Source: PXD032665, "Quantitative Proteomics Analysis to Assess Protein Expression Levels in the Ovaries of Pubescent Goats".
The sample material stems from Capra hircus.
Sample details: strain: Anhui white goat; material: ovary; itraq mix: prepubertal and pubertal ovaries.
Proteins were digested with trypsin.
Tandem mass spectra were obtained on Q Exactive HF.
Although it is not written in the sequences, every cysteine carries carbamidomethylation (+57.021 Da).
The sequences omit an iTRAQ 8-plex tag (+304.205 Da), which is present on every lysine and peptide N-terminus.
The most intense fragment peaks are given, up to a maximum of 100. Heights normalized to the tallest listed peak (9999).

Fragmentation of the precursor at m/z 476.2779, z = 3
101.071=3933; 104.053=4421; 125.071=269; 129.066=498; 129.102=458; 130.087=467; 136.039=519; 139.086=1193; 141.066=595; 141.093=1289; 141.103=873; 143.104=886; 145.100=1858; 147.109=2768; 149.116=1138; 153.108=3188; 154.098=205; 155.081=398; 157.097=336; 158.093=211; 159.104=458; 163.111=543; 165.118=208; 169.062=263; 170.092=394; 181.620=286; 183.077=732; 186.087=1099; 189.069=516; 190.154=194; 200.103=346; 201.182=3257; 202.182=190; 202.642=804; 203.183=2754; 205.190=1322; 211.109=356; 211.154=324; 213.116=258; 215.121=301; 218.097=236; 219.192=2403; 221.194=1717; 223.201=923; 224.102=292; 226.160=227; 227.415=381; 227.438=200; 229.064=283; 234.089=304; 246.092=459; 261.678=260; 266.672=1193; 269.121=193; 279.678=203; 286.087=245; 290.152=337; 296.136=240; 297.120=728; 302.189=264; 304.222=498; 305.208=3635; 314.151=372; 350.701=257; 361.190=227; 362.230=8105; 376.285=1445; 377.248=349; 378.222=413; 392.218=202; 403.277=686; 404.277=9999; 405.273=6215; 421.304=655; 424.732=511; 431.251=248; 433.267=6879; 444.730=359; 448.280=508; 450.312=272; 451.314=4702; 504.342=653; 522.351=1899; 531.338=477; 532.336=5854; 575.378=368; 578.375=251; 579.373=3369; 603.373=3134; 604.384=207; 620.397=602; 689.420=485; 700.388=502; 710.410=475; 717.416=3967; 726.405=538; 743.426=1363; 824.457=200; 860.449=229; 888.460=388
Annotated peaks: 451.314 is y1 +K, 226.160 is y1++, 522.351 is y2 +A, 261.678 is y2++, 579.373 is y3 +G, 710.410 is y4 +M, 824.457 is y5 +N, 404.277 is b1 +V, 532.336 is b2 +Q, 603.373 is b3 +A, 717.416 is b4 +N, 700.388 is b4-NH3, 888.460 is b6-NH3, 376.285 is a1, 504.342 is a2, 575.378 is a3, 689.420 is a4, 101.071 is Q immonium, 104.053 is M immonium, 305.208 is cleaved tag
Candidates: {"VQANMGAK": "very strong, 99%"}
PTMs: only the fixed ones; Molecular formula: C47[13C]14H107N17[15N]2O17S; Intensity explained: 41%; Backbone bonds with an ion: 7 of 7; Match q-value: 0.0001; Precursor neutral mass: 1425.812 Da; Order taken from the database: none